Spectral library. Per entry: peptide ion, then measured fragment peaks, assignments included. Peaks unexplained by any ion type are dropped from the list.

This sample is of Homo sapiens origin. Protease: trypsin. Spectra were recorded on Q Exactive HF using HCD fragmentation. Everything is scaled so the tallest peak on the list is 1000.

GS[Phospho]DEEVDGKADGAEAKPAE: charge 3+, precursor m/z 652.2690
141.102=47 <int. PA-28> | 169.097=245 <int. PA> |
186.124=123 <int. GK> | 200.140=119 <int. KA> |
219.098=123 <y2> | 242.077=438 <b3-98> |
301.151=102 <int. DGK> | 316.150=1000 <y3> |
329.146=83 <int. GAEA> | 371.120=270 <b4-98> |
372.188=120 <int. DGKA> | 444.246=128 <y4> |
500.162=278 <b5-98> | 515.282=195 <y5> |
572.286=130 <y12(2+)> | 599.230=191 <b6-98> |
629.799=277 <y13(2+)> | 644.324=108 <y6> |
679.335=113 <y14(2+)> | 743.854=77 <y15(2+)> |
772.382=181 <y8> | 887.410=153 <y9> |
958.446=253 <y10>
ID confidence: 99%